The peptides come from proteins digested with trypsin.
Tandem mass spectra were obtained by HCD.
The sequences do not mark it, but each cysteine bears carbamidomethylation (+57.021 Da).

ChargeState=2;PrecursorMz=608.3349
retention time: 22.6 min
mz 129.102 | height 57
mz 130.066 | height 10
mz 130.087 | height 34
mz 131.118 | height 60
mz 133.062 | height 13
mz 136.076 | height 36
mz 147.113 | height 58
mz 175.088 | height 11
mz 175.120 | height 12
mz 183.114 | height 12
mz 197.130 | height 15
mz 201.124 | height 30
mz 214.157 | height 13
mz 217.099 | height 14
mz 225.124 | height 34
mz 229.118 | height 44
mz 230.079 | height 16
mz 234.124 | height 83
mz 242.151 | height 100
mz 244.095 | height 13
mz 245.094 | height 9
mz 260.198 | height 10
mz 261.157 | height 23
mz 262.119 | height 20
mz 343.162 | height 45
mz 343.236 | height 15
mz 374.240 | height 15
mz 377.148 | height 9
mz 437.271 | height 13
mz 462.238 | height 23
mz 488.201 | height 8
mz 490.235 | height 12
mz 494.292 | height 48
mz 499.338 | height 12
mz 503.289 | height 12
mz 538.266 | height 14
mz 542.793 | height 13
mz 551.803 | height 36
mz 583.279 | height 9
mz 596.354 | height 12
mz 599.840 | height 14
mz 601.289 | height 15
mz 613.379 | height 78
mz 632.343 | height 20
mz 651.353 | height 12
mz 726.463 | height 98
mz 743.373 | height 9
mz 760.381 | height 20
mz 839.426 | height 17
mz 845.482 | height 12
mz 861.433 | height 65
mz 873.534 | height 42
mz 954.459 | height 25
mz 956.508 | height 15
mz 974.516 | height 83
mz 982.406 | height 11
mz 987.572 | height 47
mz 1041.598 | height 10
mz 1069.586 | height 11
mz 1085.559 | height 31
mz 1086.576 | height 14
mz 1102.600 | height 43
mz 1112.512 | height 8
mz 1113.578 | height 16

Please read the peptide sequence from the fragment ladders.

Precursor m/z 608.3349, charge 2+, neutral mass 1214.655 Da.

y series, C-terminal end first, starting from the mass of water plus a proton (19.018):
y1 147.113: +128.095 = K
y2 261.157: +114.044 = N
y3 374.240: +113.083 = L/I
y4 503.289: +129.049 = E
y6 760.381: +257.092 = possibly C(+57.02) + P, or E + Q (order not shown)
y7 861.433: +101.052 = T
y8 974.516: +113.083 = L/I
Last y ion to whole peptide (MH+): 241.15 = possibly L/I + Q (order not shown)

Reading, N- to C-terminus: [241.15]LT[257.092]ELNK (unresolved stretches are given as masses). Mass does not tell L from I, so L stands for either.

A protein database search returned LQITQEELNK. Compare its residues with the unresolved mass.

LQ weighs 241.143, for the gap of 241.15.
QE weighs 257.101, for the gap of 257.092.
The peptide's calculated mass is 1214.651 Da.

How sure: 99%
Fragment assignments: 147.11 y1 | 261.16 y2 | 374.24 y3 | 503.29 y4 | 760.38 y6 | 861.43 y7 | 974.52 y8 | 242.15 b2 | 129.10 y1-H2O | 130.09 y1-NH3 | 956.51 y8-H2O | 1085.56 y9-NH3 | 225.12 b2-NH3 | 214.16 a2 | 488.20 internal TQEE
Likely interfering peptide: LDNFINRPVK, charge 2, m/z 608.35; its peaks: 229.12 b2 | 343.16 b3 | 343.24 y3 | 499.34 y4 | 613.38 y5 | 726.46 y6 | 873.53 y7 | 987.57 y8 | 1069.59 b9 | 1102.60 y9